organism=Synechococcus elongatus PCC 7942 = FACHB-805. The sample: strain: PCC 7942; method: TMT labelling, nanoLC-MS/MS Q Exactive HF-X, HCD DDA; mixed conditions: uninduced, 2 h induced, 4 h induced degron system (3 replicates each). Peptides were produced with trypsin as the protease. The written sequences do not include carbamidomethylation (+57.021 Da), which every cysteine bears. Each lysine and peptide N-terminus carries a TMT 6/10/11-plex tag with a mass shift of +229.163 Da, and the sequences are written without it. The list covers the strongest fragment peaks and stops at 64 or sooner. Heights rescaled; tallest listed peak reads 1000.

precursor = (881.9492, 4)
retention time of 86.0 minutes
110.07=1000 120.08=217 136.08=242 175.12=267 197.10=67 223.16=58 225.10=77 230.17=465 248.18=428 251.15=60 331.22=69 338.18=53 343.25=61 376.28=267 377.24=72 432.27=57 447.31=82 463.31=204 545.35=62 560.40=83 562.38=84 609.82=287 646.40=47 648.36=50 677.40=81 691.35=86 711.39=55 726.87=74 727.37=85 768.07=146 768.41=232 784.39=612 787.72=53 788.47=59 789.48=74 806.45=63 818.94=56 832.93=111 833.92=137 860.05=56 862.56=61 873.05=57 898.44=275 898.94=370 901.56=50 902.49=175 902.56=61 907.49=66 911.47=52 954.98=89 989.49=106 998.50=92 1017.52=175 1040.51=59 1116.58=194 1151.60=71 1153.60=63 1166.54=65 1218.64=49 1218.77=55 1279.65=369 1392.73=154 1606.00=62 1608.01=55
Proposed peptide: DRMTLLGSDYADVELSHLYVDNAAMQLVR
Confidence: very strong, 99%
PTMs: only the fixed ones; Calculated monoisotopic mass: 3523.7642 Da; Mass error: +1.0 ppm; Protein's organism: Synechococcus elongatus
Ions assigned: 110.07 imm. H, 136.08 imm. Y, 175.12 y(1), 197.10 SH-CO internal, 225.10 SH internal, 230.17 whole tag, 251.15 b(2)^2, 338.18 LSH internal, 609.82 b(9)^2, 691.35 b(10)^2, 726.87 b(11)^2, 727.37 b(11)^2 iso1, 784.39 b(12)^2, 833.92 b(13)^2, 898.44 b(14)^2, 898.94 b(14)^2 iso1, 902.49 y(8), 954.98 b(15)^2, 989.49 b(16)-H2O^2, 998.50 b(16)^2, 1017.52 y(9), 1116.58 y(10), 1218.64 b(9), 1279.65 y(11), 1392.73 y(12)
Apparently also in the isolation window: TTLTAAITTVLAK/2 at m/z 881.56, with 376.28 y(1), 432.27 b(2), 447.31 y(2), 545.35 b(3), 560.40 y(3), 646.40 b(4), 788.47 b(6), 901.56 b(7)